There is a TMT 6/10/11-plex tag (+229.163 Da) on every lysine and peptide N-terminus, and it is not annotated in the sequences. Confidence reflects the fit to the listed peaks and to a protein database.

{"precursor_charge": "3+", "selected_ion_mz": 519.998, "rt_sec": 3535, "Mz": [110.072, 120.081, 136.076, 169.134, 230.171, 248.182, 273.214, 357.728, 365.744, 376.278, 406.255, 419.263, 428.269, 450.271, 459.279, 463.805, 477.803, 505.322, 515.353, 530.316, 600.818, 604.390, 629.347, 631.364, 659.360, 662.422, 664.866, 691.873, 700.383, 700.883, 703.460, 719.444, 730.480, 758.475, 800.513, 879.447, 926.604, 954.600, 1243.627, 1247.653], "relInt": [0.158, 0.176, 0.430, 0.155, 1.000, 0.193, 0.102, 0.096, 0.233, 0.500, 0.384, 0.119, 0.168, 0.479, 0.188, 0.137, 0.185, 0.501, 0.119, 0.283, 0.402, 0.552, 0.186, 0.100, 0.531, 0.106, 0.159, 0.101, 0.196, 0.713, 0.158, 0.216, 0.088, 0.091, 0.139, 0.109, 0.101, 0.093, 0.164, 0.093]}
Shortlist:
- RALSTPVVEK: 99%
Mods: only the fixed ones
Theoretical neutral mass: 1556.9656 Da
Backbone bonds with an ion: 5 of 9
From protein: Transcription initiation factor IIE subunit beta (GTF2E2, P29084)
Protein's organism: Homo sapiens
Precursor neutral mass: 1556.972 Da
Residues whose order the peaks leave open: R1-T5
Marked peaks:
230.17 → tag ion
604.39 → y3
505.32 → y2
376.28 → y1
477.80 → b7²⁺
428.27 → b6²⁺
703.46 → y4
800.51 → y5
419.26 → b6-H2O²⁺
926.60 → a7
954.60 → b7
758.48 → b5
730.48 → a5

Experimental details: Biological source: Homo sapiens. Recorded for this sample: strain: SK-MEL-28; material: melanoma cells. Protease: trypsin. Instrument: Orbitrap Exploris 480; fragmentation: HCD.